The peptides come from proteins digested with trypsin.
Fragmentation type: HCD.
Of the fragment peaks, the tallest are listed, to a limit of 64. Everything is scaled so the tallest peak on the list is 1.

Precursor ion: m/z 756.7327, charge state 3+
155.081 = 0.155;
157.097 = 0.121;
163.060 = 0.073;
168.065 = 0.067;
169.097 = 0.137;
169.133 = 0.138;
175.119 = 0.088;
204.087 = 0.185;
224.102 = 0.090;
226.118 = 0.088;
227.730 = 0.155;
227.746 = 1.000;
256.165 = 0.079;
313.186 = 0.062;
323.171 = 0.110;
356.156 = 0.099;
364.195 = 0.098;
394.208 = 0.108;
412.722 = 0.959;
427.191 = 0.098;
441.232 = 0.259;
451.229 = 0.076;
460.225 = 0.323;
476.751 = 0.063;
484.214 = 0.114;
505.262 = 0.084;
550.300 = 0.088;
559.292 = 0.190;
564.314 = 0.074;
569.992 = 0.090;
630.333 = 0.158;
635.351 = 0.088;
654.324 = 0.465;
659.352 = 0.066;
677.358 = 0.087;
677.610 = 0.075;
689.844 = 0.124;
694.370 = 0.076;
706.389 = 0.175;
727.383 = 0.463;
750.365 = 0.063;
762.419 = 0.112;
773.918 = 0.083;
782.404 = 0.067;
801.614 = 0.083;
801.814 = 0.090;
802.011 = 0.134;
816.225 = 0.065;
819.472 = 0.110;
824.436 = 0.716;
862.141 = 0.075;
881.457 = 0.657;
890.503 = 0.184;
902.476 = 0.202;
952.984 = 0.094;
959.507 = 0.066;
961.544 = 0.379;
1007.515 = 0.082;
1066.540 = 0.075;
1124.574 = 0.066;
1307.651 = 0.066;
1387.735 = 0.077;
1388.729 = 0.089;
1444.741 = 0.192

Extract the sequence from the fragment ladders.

Precursor m/z = 756.7327, charge = 3+, neutral mass = 2267.176 Da.

The y series is read from the C-terminus and starts from water plus a proton (19.018):
y1 175.119: +156.101 = R
y 460.225: +285.106 = unidentified residues
y 559.292: +99.067 = V
y 630.333: +71.041 = A
y 727.383: +97.050 = P
y 824.436: +97.053 = P
y 881.457: +57.021 = G
y 1066.540: +185.083 = possibly A + N, or G + Q (order not shown)
y 1307.651: +241.111 = unidentified residues
MH+ - last y ion: 960.53 = unidentified residues

b series read N-terminus first; origin at a proton (1.007):
b 157.097: +156.090 = possibly R, or G + V (order not shown)
b 256.165: +99.068 = V
b 313.186: +57.021 = G
b 564.314: +251.128 = unidentified residues
b 635.351: +71.037 = A
b 706.389: +71.038 = A
b 819.472: +113.083 = L/I
b 890.503: +71.031 = A
b 961.544: +71.041 = A
b 1387.735: +426.191 = unidentified residues
b 1444.741: +57.006 = G

So far the sequence reads [156.090]VG[251.128]AALAA[241.111][185.083]GPPAV[285.106]R, with masses in place of the unread parts. L stands for leucine or isoleucine, which have the same mass.

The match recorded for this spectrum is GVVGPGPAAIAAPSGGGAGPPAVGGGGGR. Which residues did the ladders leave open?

GV accounts for the 156.090 gap (calc. 156.090).
PGP accounts for the 251.128 gap (calc. 251.127).
PSG accounts for the 241.111 gap (calc. 241.106).
GGA accounts for the 185.083 gap (calc. 185.080).
GGGGG accounts for the 285.106 gap (calc. 285.107).
Whole peptide: calculated 2267.177 Da, measured 2267.176.

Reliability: confident
Peak identities:
- 175.12: y1+
- 460.23: y6+
- 559.29: y7+
- 630.33: y8+
- 727.38: y9+
- 364.20: y9++
- 824.44: y10+
- 412.72: y10++
- 881.46: y11+
- 441.23: y11++
- 476.75: y12++
- 505.26: y13++
- 1066.54: y14+
- 1307.65: y17+
- 654.32: y17++
- 689.84: y18++
- 157.10: b2+
- 256.17: b3+
- 313.19: b4+
- 564.31: b7+
- 635.35: b8+
- 706.39: b9+
- 819.47: b10+
- 890.50: b11+
- 961.54: b12+
- 1387.74: b18+
- 1444.74: b19+
- 155.08: int GP
- 169.10: int PA
- 226.12: int GPA
- 323.17: int PGPA
- 356.16: int PSGGG
- 394.21: int PGPAA
- 427.19: int PSGGGA
- 1388.73: b18+ iso1